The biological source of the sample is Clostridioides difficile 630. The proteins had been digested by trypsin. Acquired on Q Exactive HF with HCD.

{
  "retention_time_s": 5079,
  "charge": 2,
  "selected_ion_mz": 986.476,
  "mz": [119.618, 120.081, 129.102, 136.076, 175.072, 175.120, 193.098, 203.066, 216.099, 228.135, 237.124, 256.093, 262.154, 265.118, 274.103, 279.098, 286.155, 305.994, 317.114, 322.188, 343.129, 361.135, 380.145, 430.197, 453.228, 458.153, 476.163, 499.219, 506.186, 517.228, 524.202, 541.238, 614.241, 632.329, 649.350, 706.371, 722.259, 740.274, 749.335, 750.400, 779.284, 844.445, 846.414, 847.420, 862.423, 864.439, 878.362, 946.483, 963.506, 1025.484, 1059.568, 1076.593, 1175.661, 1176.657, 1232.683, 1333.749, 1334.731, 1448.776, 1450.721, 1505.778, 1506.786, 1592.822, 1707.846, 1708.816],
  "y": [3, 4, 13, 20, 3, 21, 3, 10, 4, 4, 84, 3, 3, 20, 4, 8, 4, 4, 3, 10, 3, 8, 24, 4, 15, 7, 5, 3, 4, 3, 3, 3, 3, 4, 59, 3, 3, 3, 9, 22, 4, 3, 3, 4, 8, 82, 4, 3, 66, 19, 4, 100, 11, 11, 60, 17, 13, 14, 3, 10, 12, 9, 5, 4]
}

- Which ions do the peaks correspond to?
  m/z 175.120: y1
m/z 322.188: y2
m/z 453.228: y3
m/z 649.350: y5
m/z 750.400: y6
m/z 864.439: y7
m/z 963.506: y8
m/z 1076.593: y9
m/z 1175.661: y10
m/z 1232.683: y11
m/z 1505.778: y14
m/z 1592.822: y15
m/z 1707.846: y16
m/z 265.118: b2
m/z 380.145: b3
m/z 524.202: b5
m/z 740.274: b7
m/z 632.329: y5-NH3
m/z 847.420: y7-NH3
m/z 946.483: y8-NH3
m/z 1059.568: y9-NH3
m/z 506.186: b5-H2O
m/z 722.259: b7-H2O
m/z 779.284: b8-H2O
m/z 237.124: a2
m/z 175.072: int(DS-CO)
m/z 203.066: int(DS)
m/z 216.099: int(NT)
m/z 256.093: int(GN(deam)T-H2O)
m/z 274.103: int(GN(deam)T)
m/z 279.098: int(YD)
m/z 361.135: int(SGN(deam)T)
m/z 120.081: immonium F
m/z 136.076: immonium Y
m/z 1176.657: y10 isotope
m/z 1506.786: y14 isotope

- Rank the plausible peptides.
  TYDSGN(deam)TGVLVNTPVMFR (very likely, 95%)